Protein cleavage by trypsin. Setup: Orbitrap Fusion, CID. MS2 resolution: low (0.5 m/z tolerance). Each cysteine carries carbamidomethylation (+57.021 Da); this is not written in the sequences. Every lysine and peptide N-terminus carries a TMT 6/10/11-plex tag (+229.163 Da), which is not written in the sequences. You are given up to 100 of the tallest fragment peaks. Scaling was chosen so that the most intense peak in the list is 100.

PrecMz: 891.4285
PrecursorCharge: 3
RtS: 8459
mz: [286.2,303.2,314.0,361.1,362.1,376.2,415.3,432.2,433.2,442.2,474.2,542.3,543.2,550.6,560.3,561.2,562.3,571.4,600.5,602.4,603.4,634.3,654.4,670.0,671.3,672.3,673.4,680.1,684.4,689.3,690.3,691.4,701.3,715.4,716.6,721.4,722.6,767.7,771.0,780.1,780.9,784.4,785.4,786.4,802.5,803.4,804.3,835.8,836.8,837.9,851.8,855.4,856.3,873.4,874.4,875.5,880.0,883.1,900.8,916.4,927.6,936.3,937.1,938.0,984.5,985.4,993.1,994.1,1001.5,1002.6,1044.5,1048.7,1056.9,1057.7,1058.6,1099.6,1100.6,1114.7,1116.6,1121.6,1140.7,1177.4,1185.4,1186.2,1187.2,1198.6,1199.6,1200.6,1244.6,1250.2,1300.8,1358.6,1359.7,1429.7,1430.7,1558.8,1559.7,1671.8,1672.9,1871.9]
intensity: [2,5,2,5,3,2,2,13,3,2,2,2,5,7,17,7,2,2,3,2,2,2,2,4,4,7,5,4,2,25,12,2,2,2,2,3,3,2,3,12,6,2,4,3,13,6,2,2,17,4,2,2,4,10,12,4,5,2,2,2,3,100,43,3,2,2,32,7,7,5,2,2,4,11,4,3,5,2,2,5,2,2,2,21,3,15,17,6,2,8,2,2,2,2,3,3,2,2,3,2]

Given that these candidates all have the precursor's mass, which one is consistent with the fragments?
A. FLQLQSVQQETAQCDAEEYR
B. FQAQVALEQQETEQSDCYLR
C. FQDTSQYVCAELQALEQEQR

Option C. Matched b and y ions per candidate: 2 for A, 7 for B and 16 for C.

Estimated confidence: confident
Peak annotations: b14 2+ or b6 at 936.3, y5 at 689.3, b12 2+ at 836.8, y4 at 560.3, b8 at 1198.6, y6 at 802.5, y3 at 432.2, b11 2+ at 780.1, y5 13C at 690.3, y7 at 873.4, y5-NH3 at 672.3, y4 13C at 561.2, y8 at 1001.5, y6 13C at 803.4, y8 13C at 1002.6, y2 at 303.2, y6-NH3 at 785.4, y5-H2O at 671.3, b4 at 721.4, b7 at 1099.6, b11 at 1558.8, b11-H2O 2+ at 771.0, y3 13C at 433.2, y8-NH3 at 984.5, y6-H2O at 784.4, y3-NH3 at 415.3, y9 at 1114.7, b12 at 1671.8, b9 at 1358.6, b9 13C at 1359.7, y8-NH3 13C at 985.4, b11 13C at 1559.7, b10 at 1429.7